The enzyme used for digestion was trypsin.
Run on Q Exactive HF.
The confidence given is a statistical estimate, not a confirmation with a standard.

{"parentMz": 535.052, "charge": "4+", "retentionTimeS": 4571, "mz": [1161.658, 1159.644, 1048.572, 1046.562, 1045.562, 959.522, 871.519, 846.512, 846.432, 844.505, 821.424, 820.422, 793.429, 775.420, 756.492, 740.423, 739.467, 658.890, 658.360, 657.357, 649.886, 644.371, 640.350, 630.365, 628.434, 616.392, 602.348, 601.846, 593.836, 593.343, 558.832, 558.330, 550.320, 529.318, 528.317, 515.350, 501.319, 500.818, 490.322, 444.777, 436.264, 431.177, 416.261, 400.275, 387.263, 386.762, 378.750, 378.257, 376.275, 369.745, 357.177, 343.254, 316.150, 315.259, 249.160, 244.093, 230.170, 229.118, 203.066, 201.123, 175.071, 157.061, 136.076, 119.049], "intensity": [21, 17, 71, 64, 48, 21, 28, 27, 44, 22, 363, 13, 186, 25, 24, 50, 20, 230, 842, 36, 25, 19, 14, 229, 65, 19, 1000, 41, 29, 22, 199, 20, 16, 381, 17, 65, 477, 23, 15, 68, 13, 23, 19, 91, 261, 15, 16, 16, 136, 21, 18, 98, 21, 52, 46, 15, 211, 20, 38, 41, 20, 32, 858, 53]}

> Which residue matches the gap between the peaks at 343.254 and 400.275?
The gap equals 57.021 and corresponds to glycine (G), which has a residue mass of 57.021.

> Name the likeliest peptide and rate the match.
[+229.1629]-IGEEYISDLDQLRK[+229.1629] - high

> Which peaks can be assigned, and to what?
136.076 → Y immonium
175.071 → int. SD-CO
201.123 → int. IS
203.066 → int. SD
229.118 → int. DL
230.170 → intact tag
244.093 → int. DQ
315.259 → a1
316.150 → int. ISD
343.254 → b1
357.177 → int. LDQ
376.275 → y1
378.750 → y4-NH3++
387.263 → y4++
400.275 → b2
431.177 → int. SDLD
436.264 → y5-NH3++
444.777 → y5++
501.319 → y6++
515.350 → y2-NH3
529.318 → b3
550.320 → y7-NH3++
558.832 → y7++
593.343 → y8-H2O++
593.836 → y8-NH3++
602.348 → y8++
628.434 → y3-NH3
630.365 → a4
640.350 → b4-H2O
649.886 → y9-H2O++
658.360 → b4
658.890 → y9++
740.423 → y10++
756.492 → y4-NH3
793.429 → a5
821.424 → b5
871.519 → y5-NH3

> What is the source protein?
Glycogen phosphorylase, muscle form (PYGM, P00489, Oryctolagus cuniculus), residues 508 to 521; number of other genes with the same peptide: 1.

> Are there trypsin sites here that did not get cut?
1 in total, after R13.

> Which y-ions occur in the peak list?
y1, y4, y5, y6, y7, y8, y9 and y10.

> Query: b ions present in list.
b1, b2, b3, b4 and b5.